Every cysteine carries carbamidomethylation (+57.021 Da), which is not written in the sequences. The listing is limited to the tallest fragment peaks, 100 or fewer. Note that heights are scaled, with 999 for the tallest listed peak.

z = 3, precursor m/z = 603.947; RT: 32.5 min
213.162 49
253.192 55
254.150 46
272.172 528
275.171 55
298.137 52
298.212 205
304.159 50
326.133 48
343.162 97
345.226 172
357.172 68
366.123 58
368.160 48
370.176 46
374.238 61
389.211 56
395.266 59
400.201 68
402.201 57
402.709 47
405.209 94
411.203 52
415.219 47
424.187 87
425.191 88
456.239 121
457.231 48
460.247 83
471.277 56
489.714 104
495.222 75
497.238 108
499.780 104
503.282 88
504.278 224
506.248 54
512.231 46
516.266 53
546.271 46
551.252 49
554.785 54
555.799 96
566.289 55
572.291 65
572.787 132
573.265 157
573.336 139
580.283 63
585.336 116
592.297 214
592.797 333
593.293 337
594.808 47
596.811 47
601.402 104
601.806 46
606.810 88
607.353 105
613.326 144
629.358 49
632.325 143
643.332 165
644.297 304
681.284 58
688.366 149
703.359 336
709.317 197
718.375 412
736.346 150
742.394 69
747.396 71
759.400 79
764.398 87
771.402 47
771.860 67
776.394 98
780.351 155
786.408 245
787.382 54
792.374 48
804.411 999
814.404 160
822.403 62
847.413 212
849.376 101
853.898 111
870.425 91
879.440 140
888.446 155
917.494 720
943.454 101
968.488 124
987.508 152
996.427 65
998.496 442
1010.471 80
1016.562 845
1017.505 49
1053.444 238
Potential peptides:
  HLEDVDASEGLAGEDPR	50%
  HLEDVDASEGIAGEDPR	50%
Precursor neutral mass: 1808.819 Da
Ion assignments (best match):
mz,ion
272.172,y2
573.265,y5
644.297,y6
814.404,y8
943.454,y9
551.252,y11^2+
495.222,b4
709.317,b6
780.351,b7
996.427,b9
1053.444,b10
370.176,y3-NH3
849.376,b8-H2O
425.191,b8-H2O^2+
489.714,b9-H2O^2+

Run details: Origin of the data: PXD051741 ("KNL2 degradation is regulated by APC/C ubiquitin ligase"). The sample is from Arabidopsis thaliana. Recorded for this sample: extract: IgG bead affinity purification, in-gel tryptic digest. The peptides result from digestion with trypsin. For these measurements the instrument was maXis.